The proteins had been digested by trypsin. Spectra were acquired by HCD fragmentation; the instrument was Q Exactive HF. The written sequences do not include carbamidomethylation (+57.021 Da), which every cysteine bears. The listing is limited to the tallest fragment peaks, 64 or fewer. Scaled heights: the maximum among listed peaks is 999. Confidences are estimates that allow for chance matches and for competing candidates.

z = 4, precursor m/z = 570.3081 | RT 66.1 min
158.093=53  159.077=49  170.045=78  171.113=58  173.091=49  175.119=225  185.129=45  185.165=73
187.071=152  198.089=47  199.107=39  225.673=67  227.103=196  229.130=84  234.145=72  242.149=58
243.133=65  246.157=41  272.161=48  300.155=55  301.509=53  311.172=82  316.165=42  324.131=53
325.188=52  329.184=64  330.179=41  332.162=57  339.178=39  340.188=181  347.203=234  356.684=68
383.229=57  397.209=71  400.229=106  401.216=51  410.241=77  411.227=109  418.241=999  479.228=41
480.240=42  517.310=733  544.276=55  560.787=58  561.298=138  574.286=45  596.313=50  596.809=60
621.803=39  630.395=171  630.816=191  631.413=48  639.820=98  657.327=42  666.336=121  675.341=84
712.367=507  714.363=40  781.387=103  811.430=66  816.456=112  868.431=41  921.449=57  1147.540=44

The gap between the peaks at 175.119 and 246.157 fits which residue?
The two peaks differ by 71.038; this matches alanine (A), residue mass 71.037.

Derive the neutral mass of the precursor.
Using (m/z − 1.00728) × 4, the mass is 2277.203 Da.

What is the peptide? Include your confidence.
DAHDKTLPELASALGELVATAR (0.99)

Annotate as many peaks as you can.
158.093 y1-NH3 | 159.077 a2 | 171.113 internal-LG | 173.091 internal-AT | 175.119 y1 | 185.129 internal-LA | 187.071 b2 | 199.107 internal-PE-CO | 227.103 internal-PE | 229.130 y2-NH3 | 242.149 internal-ALG | 243.133 internal-EL | 246.157 y2 | 272.161 internal-LAS | 300.155 internal-LGE | 324.131 b3 | 329.184 internal-SALG | 330.179 y3-NH3 | 340.188 internal-LPE | 347.203 y3 | 400.229 y4-H2O | 401.216 y4-NH3 | 411.227 internal-PELA | 418.241 y4 | 517.310 y5 | 560.787 b10 2+ | 630.395 y6 | 630.816 b12-H2O 2+ | 639.820 b12 2+ | 666.336 b13-H2O 2+ | 675.341 b13 2+ | 781.387 b7 | 816.456 y8

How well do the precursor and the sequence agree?
The computed m/z is 570.3064; the error is therefore +3.0 ppm.